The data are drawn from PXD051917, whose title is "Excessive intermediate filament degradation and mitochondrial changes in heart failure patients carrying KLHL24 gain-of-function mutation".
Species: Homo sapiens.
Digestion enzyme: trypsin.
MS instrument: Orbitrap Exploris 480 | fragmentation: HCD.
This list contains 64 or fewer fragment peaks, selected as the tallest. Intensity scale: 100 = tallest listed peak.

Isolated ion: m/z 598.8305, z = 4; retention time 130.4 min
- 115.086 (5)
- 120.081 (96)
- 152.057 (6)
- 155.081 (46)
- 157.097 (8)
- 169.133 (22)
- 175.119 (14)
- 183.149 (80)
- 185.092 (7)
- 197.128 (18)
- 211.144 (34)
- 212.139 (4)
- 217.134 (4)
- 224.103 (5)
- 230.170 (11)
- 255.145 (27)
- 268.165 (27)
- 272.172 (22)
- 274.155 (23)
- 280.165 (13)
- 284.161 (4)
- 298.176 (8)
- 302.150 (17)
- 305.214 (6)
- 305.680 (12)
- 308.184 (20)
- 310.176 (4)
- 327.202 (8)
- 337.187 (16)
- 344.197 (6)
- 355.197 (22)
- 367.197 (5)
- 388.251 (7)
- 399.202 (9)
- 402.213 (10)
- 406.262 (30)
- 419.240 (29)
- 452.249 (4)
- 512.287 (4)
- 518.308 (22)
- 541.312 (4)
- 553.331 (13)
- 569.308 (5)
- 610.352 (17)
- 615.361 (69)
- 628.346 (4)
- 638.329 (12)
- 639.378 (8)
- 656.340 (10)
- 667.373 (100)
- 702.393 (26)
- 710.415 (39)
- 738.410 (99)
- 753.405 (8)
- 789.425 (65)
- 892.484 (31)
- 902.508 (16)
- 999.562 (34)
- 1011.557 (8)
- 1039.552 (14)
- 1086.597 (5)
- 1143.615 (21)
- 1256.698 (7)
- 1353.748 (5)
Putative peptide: [TMTpro]-TFGGAPGFPLGSPLSSPVFPR 0.99
Elemental formula: C107[13C]7H171N25[15N]2O29
Matched intensity: 89%
Bonds covered: 19 of 20
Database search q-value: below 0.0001
Source protein: Desmin (DES, P17661)
Protein positions: 17-37
Precursor neutral mass: 2391.293 Da
Order not fixed by the main ion series: P6-G7
Fragment ions:
120.081 → immonium F
155.081 → int. PG
157.097 → int. SP-CO
169.133 → int. PV-CO
175.119 → y1+
183.149 → int. PL-CO
185.092 → int. SP
197.128 → int. PV
211.144 → int. PL
255.145 → y2-NH3+
268.165 → int. PLG
272.172 → y2+
280.165 → int. SPL-H2O
284.161 → int. SPV
298.176 → int. SPL
302.150 → int. PGF
305.214 → whole tag
308.184 → y5++
344.197 → int. PVF
355.197 → int. PLGS
399.202 → int. PGFP
402.213 → y3-NH3+
406.262 → b1+
419.240 → y3+
452.249 → int. PLGSP
512.287 → int. PGFPL
518.308 → y4+
553.331 → b2+
569.308 → int. PGFPLG
610.352 → b3+
615.361 → y5+
639.378 → a4+
667.373 → b4+
702.393 → y6+
710.415 → a5+
738.410 → b5+
789.425 → y7+
892.484 → b7+
902.508 → y8+
999.562 → y9+
1011.557 → a8+
1039.552 → b8+
1086.597 → y10+
1143.615 → y11+
1256.698 → y12+
1353.748 → y13+